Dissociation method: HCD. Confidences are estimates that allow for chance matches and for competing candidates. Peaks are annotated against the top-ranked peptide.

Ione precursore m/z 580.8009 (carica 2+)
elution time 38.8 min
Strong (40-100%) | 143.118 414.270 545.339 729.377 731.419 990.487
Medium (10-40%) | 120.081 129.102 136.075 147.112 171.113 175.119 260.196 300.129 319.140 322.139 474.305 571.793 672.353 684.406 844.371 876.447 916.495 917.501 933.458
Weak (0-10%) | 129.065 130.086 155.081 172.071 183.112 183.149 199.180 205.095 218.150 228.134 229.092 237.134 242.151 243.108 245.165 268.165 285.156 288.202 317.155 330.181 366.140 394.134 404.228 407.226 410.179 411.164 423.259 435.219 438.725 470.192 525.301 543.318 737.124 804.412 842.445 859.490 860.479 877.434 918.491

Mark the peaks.
mz,ion
147.112,y1+ +K
260.196,y2+ +I
414.270,y4+ +PG
543.318,y5+ +E
672.353,y6+ +E
729.377,y7+ +G
876.447,y8+ +F
438.725,y8++
933.458,y9+ +G
990.487,y10+ +G
171.113,b2+ +GI
228.134,b3+ +G
285.156,b4+ +G
129.102,y1-H2O+
130.086,y1-NH3+
525.301,y5-H2O+
143.118,a2+
571.793,parent-H2O++
155.081,internal-PG
205.095,internal-GF
268.165,internal-PGI
319.140,internal-GGFG
120.081,F immonium

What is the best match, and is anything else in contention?
GIGGFGEEPGIK (99%)

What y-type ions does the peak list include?
y1, y2, y4, y5, y6, y7, y8, y9 and y10.

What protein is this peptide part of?
Immediate early response 3-interacting protein 1 (IER3IP1, Q9Y5U9), residues 38 to 49.

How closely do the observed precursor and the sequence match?
The computed m/z is 580.8009; the error is therefore -0.1 ppm.

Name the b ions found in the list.
b2, b3 and b4.